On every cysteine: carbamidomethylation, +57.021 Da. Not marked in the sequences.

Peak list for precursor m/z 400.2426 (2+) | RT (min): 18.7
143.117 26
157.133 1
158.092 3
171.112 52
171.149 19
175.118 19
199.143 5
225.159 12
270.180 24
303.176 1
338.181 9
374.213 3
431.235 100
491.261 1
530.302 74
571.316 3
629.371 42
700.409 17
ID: VAVVGAAGR, probability 99%
PTMs: none | Precursor error: -0.7 ppm | Explained intensity: 94% | Bonds covered: 7 of 8 | Observed mass: 798.471 Da
Ions assigned:
431.235,y5
530.302,y6
171.112,b2
629.371,y7
143.117,a2
270.180,b3
175.118,y1
171.149,int VV-CO
700.409,y8
199.143,int VV
158.092,y1-NH3
374.213,y4
303.176,y3

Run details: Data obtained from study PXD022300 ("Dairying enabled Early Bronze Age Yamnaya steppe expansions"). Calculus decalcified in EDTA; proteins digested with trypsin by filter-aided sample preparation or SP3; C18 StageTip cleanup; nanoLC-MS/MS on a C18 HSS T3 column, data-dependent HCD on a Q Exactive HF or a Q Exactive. Sample conditions: organism: Homo sapiens; material: dental calculus (ancient). Cleaved with trypsin. Mass spectrometer used: Q Exactive HF.